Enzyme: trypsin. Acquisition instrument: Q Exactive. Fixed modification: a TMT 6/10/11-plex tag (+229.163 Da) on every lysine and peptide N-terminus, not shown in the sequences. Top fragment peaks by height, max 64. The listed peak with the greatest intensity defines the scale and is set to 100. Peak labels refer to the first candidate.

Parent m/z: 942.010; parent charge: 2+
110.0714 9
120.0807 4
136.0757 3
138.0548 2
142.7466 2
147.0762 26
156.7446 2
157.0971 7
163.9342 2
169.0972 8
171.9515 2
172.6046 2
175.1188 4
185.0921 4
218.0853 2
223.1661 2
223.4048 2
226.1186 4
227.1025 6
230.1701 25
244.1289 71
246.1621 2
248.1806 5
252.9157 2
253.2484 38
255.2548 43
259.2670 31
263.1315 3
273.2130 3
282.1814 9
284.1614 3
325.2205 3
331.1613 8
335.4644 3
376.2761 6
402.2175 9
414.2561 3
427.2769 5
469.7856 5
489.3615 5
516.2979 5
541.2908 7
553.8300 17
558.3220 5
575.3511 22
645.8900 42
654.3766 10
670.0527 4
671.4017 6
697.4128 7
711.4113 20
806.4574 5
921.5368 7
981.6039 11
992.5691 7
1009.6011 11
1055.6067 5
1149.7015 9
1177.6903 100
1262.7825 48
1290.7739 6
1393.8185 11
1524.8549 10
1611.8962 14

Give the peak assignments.
147.0762 = y1, 157.0971 = int. SP-CO, 169.0972 = int. AP, 185.0921 = int. SP, 226.1186 = y2-H2O, 227.1025 = y2-NH3, 230.1701 = cleaved tag, 244.1289 = y2, 282.1814 = int. PAL, 331.1613 = y3, 402.2175 = b2, 541.2908 = b3-NH3, 553.8300 = b9(2+), 558.3220 = b3, 645.8900 = b11(2+), 654.3766 = b4-NH3, 671.4017 = b4, 711.4113 = b12(2+), 921.5368 = b7-NH3, 981.6039 = a8, 992.5691 = b8-NH3, 1009.6011 = b8, 1149.7015 = a10, 1177.6903 = b10, 1262.7825 = a11, 1290.7739 = b11

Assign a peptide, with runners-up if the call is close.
{"GDRLPLGAPALMMSPQ": "near certain"}

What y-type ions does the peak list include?
y1, y2 and y3.

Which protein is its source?
Oil body-associated protein 2A (KIW84_015179, A0A9D5BQ22, Pisum sativum), residues 162 to 177.

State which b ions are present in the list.
b2, b3, b4, b8, b9, b10, b11 and b12.

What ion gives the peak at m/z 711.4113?
The identity of the m/z 711.4113 peak is b12(2+): the first 12 residues (GDRLPLGAPALM), charge 2+.